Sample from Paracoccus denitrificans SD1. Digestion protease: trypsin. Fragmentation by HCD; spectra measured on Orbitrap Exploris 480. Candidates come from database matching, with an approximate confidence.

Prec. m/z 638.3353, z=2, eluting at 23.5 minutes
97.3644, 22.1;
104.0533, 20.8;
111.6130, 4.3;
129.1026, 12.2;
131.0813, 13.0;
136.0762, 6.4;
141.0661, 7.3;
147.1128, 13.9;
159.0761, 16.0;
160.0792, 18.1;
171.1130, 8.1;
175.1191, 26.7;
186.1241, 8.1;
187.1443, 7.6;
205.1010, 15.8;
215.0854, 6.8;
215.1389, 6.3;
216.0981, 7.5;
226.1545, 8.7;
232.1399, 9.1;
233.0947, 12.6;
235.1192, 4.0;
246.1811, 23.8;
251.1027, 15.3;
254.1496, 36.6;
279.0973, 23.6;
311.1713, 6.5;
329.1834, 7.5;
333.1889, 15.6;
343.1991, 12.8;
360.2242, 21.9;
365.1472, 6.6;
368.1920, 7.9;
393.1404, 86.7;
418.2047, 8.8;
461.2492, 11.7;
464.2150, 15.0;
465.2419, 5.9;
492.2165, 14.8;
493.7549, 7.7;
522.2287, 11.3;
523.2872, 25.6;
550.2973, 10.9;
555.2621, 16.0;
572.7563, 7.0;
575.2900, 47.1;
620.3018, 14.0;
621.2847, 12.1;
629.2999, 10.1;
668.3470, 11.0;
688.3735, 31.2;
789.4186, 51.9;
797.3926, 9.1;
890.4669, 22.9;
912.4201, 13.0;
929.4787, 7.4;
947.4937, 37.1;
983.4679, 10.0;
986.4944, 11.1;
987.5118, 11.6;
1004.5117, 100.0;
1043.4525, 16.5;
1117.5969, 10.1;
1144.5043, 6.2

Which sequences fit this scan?
GTLGGTTLNQTGR - 99%

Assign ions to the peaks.
ion	m/z
a2	131.0813
b2-H2O	141.0661
b2	159.0761
int LG	171.1130
y1	175.1191
int TL-CO	187.1443
int TL	215.1389
int GGT	216.0981
y2	232.1399
b3-H2O	254.1496
b4-H2O	311.1713
b4	329.1834
y3	333.1889
b5-H2O	368.1920
y4	461.2492
y9-H2O^2+	465.2419
y10-H2O^2+	493.7549
y11-H2O^2+	550.2973
y5	575.2900
y6	688.3735
y7	789.4186
y8	890.4669
y9-H2O	929.4787
y9	947.4937
y10-H2O	986.4944
y10	1004.5117
y11	1117.5969
Looks chimeric with: MTMDELHENR, 2+, precursor 638.28. Ions: b2 233.0947, y3 418.2047, y4 555.2621, y5 668.3470, y6 797.3926, y7 912.4201, y8 1043.4525, y9 1144.5043